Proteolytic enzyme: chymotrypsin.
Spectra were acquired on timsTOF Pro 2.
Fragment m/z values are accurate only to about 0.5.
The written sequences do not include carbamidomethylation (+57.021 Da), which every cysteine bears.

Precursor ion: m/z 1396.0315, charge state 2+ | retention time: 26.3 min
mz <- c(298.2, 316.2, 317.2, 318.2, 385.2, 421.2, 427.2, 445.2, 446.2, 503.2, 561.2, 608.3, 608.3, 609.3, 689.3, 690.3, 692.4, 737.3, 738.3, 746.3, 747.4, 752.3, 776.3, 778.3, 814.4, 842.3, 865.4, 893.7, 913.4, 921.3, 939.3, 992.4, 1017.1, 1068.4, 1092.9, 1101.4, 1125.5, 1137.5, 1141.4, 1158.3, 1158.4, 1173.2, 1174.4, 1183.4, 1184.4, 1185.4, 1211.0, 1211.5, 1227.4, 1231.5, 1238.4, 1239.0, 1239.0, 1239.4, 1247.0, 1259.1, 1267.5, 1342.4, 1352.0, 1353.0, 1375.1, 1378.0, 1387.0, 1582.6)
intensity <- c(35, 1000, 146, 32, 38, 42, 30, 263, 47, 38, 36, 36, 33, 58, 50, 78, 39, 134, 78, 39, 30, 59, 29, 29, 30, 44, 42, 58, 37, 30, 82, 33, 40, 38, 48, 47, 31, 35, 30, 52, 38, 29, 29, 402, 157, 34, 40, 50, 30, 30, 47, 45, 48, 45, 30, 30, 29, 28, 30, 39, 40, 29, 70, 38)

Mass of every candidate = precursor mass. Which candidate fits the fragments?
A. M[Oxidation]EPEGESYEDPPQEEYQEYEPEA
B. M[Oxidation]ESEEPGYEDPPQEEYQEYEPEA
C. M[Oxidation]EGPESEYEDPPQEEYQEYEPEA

Candidate A: M[Oxidation]EPEGESYEDPPQEEYQEYEPEA. A count of matched b and y ions gives 12 for A, 10 for B and 10 for C.

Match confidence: almost certain
Identified fragments:
mz,ion
316.2,y3
445.2,y4
608.3,y5
737.3,y6
865.4,y7
503.2,b4
689.3,b6
776.3,b7
939.3,b8
1068.4,b9
1183.4,b10
298.2,y3-H2O
427.2,y4-H2O
921.3,b8-H2O
1387.0,prec-H2O(2+)
446.2,y4 M+1
738.3,y6 M+1
1184.4,b10 M+1